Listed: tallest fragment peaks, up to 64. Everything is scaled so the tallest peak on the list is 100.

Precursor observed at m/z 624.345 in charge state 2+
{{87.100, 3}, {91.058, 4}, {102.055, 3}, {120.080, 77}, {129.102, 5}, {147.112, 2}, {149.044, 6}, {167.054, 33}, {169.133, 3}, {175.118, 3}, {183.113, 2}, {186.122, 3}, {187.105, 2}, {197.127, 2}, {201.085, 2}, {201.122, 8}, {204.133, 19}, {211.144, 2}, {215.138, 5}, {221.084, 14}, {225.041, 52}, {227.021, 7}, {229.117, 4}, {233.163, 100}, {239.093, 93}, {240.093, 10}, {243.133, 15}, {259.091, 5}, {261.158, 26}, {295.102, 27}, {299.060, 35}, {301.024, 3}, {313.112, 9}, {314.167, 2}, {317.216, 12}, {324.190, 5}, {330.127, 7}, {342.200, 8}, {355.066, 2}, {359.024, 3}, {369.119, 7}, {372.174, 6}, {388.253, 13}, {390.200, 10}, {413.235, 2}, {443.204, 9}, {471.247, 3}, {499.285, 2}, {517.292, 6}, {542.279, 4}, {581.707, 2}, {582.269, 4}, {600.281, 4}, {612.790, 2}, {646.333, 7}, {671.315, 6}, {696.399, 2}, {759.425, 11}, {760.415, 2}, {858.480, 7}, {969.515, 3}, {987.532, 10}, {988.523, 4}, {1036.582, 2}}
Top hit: FIEVLEEAIGK (confidence 99%)
Modifications: none
Molecular formula: C58H94N12O18
Calculated monoisotopic mass: 1246.6809 Da
Cleavages seen: 9 of 10
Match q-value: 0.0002
Protein: Putative 37.6 kDa protein in cld 5'region (NITMOv2_4523, A0A0K2GJV1)
Observed mass: 1246.675 Da
Fragment ions:
{{87.100, 3} ?, {91.058, 4} ?, {102.055, 3} immonium E, {120.080, 77} immonium F, {129.102, 5} y1-H2O, {147.112, 2} y1, {149.044, 6} ?, {167.054, 33} ?, {169.133, 3} ?, {175.118, 3} ?, {183.113, 2} ?, {186.122, 3} y2-H2O, {187.105, 2} y2-NH3, {197.127, 2} ?, {201.085, 2} int EA, {201.122, 8} int EV-CO, {204.133, 19} y2, {211.144, 2} ?, {215.138, 5} int IE-CO, {221.084, 14} ?, {225.041, 52} ?, {227.021, 7} ?, {229.117, 4} int EV, {233.163, 100} a2, {239.093, 93} ?, {240.093, 10} ?, {243.133, 15} int IE, {259.091, 5} int EE, {261.158, 26} b2, {295.102, 27} ?, {299.060, 35} ?, {301.024, 3} ?, {313.112, 9} ?, {314.167, 2} int EAI, {317.216, 12} y3, {324.190, 5} int IEV-H2O, {330.127, 7} int EEA, {342.200, 8} int IEV, {355.066, 2} ?, {359.024, 3} ?, {369.119, 7} ?, {372.174, 6} int LEE, {388.253, 13} y4, {390.200, 10} b3, {413.235, 2} ?, {443.204, 9} ?, {471.247, 3} ?, {499.285, 2} y5-H2O, {517.292, 6} y5, {542.279, 4} ?, {581.707, 2} ?, {582.269, 4} ?, {600.281, 4} ?, {612.790, 2} ?, {646.333, 7} y6, {671.315, 6} ?, {696.399, 2} ?, {759.425, 11} y7, {760.415, 2} ?, {858.480, 7} y8, {969.515, 3} y9-H2O, {987.532, 10} y9, {988.523, 4} ?, {1036.582, 2} ?}

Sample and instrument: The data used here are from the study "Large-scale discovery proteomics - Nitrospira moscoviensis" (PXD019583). organism=Nitrospira moscoviensis. Conditions of this sample: run type: fraction series; strain: M-1; genome: NZ_CP011801.1; material: cells; medium: NOB mineral salts medium with nitrite; setting: membrane bioreactor, steady state; extract: soluble protein fraction, high pH reversed-phase fractionated; fraction: high pH fraction 5. The protease here was trypsin. Measured on Q Exactive.